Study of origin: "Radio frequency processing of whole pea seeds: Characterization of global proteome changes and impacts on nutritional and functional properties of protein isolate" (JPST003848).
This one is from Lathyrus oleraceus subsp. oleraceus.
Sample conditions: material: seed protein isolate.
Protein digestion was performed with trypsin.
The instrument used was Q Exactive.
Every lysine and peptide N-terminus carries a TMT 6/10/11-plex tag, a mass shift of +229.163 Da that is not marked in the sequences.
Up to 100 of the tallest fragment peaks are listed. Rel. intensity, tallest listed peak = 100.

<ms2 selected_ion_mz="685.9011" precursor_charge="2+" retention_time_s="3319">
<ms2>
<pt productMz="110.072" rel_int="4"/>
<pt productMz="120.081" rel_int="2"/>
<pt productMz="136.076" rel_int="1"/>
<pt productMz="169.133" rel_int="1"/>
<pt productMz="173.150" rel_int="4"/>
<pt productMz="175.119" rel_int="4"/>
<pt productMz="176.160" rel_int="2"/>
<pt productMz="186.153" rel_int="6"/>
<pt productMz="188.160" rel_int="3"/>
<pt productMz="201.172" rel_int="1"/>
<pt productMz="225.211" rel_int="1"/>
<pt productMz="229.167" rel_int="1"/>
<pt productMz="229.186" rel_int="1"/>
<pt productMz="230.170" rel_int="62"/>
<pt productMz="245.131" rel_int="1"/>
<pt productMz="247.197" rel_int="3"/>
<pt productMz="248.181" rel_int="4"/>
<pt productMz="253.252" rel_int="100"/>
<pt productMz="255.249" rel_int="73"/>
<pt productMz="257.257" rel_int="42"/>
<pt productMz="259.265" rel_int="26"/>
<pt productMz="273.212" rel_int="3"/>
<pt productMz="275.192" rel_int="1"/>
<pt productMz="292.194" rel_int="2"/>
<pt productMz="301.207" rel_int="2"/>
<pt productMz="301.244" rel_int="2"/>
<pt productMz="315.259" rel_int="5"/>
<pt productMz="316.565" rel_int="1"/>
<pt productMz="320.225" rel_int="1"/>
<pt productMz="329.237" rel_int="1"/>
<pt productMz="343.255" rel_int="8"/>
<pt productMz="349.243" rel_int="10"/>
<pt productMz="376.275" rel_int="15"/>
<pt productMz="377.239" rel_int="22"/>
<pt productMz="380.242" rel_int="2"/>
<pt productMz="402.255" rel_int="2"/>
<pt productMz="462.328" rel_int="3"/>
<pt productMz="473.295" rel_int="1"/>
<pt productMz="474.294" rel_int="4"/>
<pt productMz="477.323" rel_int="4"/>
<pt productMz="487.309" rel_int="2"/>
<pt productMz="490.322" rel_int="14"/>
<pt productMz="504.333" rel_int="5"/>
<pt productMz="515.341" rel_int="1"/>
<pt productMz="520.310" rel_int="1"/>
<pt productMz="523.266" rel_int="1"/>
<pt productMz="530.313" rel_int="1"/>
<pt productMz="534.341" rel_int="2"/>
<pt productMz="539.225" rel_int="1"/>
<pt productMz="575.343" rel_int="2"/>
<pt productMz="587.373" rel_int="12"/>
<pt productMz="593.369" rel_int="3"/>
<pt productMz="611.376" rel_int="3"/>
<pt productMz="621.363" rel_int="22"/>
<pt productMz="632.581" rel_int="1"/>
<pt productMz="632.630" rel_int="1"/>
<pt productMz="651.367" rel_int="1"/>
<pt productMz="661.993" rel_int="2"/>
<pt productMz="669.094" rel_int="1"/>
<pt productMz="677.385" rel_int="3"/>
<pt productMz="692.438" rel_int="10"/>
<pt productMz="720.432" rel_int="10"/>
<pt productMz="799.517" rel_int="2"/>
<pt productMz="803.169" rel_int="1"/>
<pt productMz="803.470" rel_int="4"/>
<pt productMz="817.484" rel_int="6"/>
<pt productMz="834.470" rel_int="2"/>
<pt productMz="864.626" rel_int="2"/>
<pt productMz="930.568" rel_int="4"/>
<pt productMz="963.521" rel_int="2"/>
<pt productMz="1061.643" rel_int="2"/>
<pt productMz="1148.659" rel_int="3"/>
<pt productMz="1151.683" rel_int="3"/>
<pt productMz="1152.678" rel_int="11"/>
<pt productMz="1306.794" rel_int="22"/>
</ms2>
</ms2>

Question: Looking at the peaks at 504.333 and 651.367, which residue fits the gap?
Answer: A difference of 147.034 is observed; it matches methionine (M) with oxidation, residue mass 147.035.

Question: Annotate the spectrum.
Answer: 120.081 [Imm-F], 230.170 [cleaved tag], 349.243 [a1], 376.275 [y1], 377.239 [b1], 462.328 [a2], 487.309 [y2-NH3], 490.322 [b2], 504.333 [y2], 587.373 [y3-CH4SO], 593.369 [a3], 621.363 [b3], 651.367 [y3], 677.385 [precursor-NH3(2+)], 692.438 [a4], 720.432 [b4], 803.470 [b5-CH4SO], 817.484 [y5-CH4SO], 930.568 [y6-CH4SO]

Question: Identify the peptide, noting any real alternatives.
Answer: FLMVM(ox)QK, almost certain, 99%

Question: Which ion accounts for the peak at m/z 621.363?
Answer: The ion observed at m/z 621.363 is b3. It represents the first 3 residues (FLM), charge 1+.